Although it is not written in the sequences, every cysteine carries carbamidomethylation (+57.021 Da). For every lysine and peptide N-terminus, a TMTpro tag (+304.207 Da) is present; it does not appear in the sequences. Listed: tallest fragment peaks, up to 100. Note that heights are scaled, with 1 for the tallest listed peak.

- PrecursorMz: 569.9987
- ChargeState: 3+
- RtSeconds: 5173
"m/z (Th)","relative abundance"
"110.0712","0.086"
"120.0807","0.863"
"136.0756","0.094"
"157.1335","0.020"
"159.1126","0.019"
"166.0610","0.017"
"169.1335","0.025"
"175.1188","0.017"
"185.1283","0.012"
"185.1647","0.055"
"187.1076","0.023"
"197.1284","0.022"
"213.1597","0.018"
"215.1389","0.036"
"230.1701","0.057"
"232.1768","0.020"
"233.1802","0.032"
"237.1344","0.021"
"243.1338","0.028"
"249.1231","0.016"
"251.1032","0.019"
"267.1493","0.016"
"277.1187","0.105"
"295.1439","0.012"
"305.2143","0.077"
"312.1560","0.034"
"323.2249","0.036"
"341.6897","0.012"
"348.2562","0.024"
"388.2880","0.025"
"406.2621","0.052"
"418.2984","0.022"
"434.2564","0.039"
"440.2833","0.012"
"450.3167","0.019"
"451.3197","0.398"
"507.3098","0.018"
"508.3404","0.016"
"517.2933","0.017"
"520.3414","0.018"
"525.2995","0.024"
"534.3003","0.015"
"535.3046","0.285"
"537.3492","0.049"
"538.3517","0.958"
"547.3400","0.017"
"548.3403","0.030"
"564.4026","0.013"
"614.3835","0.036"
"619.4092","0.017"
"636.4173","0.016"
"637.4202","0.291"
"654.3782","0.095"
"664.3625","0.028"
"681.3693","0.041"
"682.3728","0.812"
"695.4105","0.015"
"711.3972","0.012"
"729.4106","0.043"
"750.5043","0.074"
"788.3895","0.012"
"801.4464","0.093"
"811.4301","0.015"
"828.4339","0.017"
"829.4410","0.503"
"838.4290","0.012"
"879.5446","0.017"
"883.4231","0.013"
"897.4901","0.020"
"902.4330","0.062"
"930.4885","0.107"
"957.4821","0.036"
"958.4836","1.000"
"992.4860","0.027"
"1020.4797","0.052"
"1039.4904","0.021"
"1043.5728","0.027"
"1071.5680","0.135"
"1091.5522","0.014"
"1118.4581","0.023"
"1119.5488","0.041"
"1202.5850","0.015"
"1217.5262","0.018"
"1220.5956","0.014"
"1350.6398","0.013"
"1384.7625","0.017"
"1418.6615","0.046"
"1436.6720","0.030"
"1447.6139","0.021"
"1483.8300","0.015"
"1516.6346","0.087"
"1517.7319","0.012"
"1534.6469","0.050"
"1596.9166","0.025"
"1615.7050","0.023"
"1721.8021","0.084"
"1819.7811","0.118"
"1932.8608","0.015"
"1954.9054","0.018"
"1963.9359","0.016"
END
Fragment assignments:
451.3197 → y1 +K
538.3517 → y2 +S
637.4202 → y3 +V
750.5043 → y4 +L
879.5446 → y5 +E
406.2621 → b1 +T
535.3046 → b2 +E
682.3728 → b3 +F
829.4410 → b4 +F
958.4836 → b5 +E
1071.5680 → b6 +L
520.3414 → y2-H2O
619.4092 → y3-H2O
517.2933 → b2-H2O
664.3625 → b3-H2O
811.4301 → b4-H2O
507.3098 → a2
654.3782 → a3
801.4464 → a4
930.4885 → a5
1043.5728 → a6
159.1126 → internal VS-CO
185.1647 → internal LV-CO
187.1076 → internal VS
213.1597 → internal LV
215.1389 → internal EL-CO
243.1338 → internal EL
249.1231 → internal EF-CO
267.1493 → internal FF-CO
277.1187 → internal EF
295.1439 → internal FF
120.0807 → immonium F
305.2143 → cleaved tag
Sequence: TEFFELVSK (99%)
PTMs: only the fixed ones
Elemental formula: C68[13C]14H128N12[15N]4O22
Bonds covered: 8 of 8
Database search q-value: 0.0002
From protein: Dual 3',5'-cyclic-AMP and -GMP phosphodiesterase 11A (Pde11a, Q8VID6)
Position in protein: 785-793
Species: Rattus norvegicus
Measured neutral mass: 1706.974 Da
Stretches of unproven order: none

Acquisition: Organism of origin: Rattus norvegicus. Recorded for this sample: material: hippocampus; time: aged (70 weeks old at start); tmt mix: ethanol gavage and water gavage rats; fraction: 10. The proteins were cleaved with trypsin. Spectra were acquired on Q Exactive HF.